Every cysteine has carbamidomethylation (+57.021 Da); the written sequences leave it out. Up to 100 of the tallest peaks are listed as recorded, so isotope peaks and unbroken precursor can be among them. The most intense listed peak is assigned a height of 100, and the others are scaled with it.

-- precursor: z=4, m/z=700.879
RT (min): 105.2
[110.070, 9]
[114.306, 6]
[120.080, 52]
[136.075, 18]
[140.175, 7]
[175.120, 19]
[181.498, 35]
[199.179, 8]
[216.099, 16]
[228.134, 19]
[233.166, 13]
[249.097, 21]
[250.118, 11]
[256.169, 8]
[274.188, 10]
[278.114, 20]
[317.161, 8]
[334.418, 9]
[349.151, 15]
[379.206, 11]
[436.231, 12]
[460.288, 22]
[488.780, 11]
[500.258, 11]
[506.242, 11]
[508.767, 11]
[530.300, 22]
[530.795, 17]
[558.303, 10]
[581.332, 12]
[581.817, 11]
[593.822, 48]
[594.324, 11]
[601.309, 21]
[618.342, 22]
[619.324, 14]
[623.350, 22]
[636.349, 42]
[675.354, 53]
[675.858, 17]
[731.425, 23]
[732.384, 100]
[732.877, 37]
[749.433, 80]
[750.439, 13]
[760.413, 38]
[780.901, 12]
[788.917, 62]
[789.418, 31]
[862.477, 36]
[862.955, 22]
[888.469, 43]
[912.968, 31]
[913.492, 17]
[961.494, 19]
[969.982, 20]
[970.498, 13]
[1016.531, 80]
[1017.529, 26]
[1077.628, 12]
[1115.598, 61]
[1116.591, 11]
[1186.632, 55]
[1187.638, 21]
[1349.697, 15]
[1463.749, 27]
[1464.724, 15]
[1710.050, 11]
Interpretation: QHIGSLLLNTFINYAVQQHYSVVR
How sure: 99%
Competing matches: none
Mods: none | Share of listed intensity explained: 73% | Backbone bonds with an ion: 17 of 23 | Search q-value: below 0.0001 | From protein: Acetyltransferase, GNAT family protein (TGME49_305450, S8EYH3) | Position in protein: 434-457 | Protein's organism: Toxoplasma gondii | Order taken from the database: Q1-I3, S5-L6, L8-N9, T10-F11, S21-V22
What each peak is:
175.120: y1
274.188: y2
460.288: y4
623.350: y5
760.413: y6
888.469: y7
1016.531: y8
508.767: y8++
1115.598: y9
558.303: y9++
1186.632: y10
593.822: y10++
1349.697: y11
675.354: y11++
1463.749: y12
788.917: y13++
912.968: y15++
379.206: b3
436.231: b4
636.349: b6
749.433: b7
488.780: b9++
500.258: y8-NH3++
961.494: y16-NH3++
249.097: b2-NH3
506.242: b5-NH3
618.342: b6-H2O
619.324: b6-NH3
731.425: b7-H2O
530.300: b10-H2O++
530.795: b10-NH3++
216.099: internal NT
228.134: internal LN
250.118: internal NY-CO
278.114: internal NY
349.151: internal NYA
110.070: H immonium
120.080: F immonium
136.075: Y immonium
594.324: y10++ isotope
675.858: y11++ isotope
750.439: b7 isotope
789.418: y13++ isotope
1017.529: y8 isotope
1187.638: y10 isotope

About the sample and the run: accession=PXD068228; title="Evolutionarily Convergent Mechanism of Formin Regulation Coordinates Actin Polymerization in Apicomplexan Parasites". Sampled organism(s): Toxoplasma gondii ME49. Sample details: strain: ME49; extract: in-gel tryptic digest. The proteins were cleaved with trypsin. The experiment used Orbitrap Eclipse as its mass spectrometer.